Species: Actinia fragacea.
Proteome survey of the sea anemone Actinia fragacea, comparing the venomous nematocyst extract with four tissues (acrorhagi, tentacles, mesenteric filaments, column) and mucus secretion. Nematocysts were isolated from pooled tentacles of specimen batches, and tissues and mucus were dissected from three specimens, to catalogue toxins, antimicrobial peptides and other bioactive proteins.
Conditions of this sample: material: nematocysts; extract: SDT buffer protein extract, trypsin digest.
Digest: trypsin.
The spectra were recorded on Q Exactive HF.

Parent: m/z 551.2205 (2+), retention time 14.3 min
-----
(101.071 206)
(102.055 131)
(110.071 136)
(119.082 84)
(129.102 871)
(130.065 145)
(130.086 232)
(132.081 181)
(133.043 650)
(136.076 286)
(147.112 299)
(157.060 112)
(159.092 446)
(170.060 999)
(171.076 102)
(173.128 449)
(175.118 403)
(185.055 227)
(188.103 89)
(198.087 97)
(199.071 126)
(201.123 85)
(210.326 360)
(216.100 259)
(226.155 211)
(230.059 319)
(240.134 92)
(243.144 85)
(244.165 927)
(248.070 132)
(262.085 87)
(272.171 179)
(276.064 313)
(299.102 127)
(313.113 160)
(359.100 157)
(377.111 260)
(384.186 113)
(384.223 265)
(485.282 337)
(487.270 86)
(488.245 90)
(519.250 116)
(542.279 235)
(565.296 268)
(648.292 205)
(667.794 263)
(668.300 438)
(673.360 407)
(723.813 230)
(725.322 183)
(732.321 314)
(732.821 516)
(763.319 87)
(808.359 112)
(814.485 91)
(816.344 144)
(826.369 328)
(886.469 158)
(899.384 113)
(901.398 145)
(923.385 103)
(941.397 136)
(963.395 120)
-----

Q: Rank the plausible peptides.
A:
- C(cam)DTC(cam)YGTPK (99%)

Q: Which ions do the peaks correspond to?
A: 244.165 [y2], 129.102 [y1-18], 133.043 [a1], 826.369 [y7], 276.064 [b2], 147.112 [y1], 136.076 [imm. Y], 565.296 [y5], 384.223 [y4-18], 377.111 [b3], 130.086 [y1-17], 226.155 [y2-18], 725.322 [y6], 359.100 [b3-18], 941.397 [y8], 248.070 [a2], 808.359 [y7-18], 923.385 [y8-18]

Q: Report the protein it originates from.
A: Deleted in malignant brain tumors 1 protein-like (LOC116299620, A0A6P8IDD0, Actinia tenebrosa), residues 830 to 838.

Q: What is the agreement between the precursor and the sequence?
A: The calculated m/z comes out at 551.2206, for an error of -0.2 ppm.

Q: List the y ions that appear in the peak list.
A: y1, y2, y5, y6, y7 and y8.